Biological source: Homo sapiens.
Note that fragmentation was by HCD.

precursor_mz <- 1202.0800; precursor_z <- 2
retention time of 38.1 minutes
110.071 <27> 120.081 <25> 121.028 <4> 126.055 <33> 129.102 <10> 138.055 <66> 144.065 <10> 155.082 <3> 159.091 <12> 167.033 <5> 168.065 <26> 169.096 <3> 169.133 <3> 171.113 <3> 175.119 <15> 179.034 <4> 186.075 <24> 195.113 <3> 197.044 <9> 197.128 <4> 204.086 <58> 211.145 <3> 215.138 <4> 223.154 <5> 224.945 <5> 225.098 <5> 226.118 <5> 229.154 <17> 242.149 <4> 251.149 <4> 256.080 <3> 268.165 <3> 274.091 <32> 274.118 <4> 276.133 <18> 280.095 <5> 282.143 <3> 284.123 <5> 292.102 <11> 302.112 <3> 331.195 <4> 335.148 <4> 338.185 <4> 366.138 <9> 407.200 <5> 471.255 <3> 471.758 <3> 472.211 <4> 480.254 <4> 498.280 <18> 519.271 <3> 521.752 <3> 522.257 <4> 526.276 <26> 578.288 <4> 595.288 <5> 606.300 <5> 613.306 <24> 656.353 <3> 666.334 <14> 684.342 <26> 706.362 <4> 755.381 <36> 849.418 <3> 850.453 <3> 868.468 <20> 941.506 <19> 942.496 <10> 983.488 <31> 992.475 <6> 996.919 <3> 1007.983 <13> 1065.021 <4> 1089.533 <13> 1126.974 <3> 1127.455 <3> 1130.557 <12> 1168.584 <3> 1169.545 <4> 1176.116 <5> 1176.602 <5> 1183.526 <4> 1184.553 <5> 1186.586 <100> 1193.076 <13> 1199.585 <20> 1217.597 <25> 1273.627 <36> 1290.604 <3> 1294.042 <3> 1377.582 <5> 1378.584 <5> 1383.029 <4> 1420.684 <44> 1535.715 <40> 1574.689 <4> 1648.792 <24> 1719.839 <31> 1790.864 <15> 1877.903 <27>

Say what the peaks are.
{"175.119": "y(1)", "335.148": "y(2)", "519.271": "y(4)", "606.300": "y(5)", "992.475": "y(9)", "1089.533": "y(10)", "1186.586": "y(11)", "1273.627": "y(12)", "1420.684": "y(13)", "1535.715": "y(14)", "1648.792": "y(15)", "1719.839": "y(16)", "1790.864": "y(17)", "1877.903": "y(18)", "1007.983": "y(19) 2+", "276.133": "b(2)", "526.276": "b(4)", "613.306": "b(5)", "684.342": "b(6)", "755.381": "b(7)", "868.468": "b(8)", "983.488": "b(9)", "1130.557": "b(10)", "1217.597": "b(11)", "1168.584": "y(11)-H2O", "1169.545": "y(11)-NH3", "595.288": "b(5)-H2O", "666.334": "b(6)-H2O", "850.453": "b(8)-H2O", "1199.585": "b(11)-H2O", "498.280": "a(4)", "656.353": "a(6)", "1193.076": "precursor-H2O 2+", "155.082": "internal PG", "195.113": "internal PP", "223.154": "internal LH-CO", "225.098": "internal HS", "242.149": "internal QL", "251.149": "internal LH", "282.143": "internal SPP", "110.071": "Imm-H", "120.081": "Imm-F"}

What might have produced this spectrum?
FQLHSAALDFSPPGTEVSALC(cam)R
Assignment confidence: good
Competing matches: -

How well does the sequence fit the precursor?
The calculated m/z equals 1202.0917; accordingly, the error equals -9.7 ppm.

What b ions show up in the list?
b2, b4, b5, b6, b7, b8, b9, b10 and b11.

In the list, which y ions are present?
y1, y2, y4, y5, y9, y10, y11, y12, y13, y14, y15, y16, y17, y18 and y19.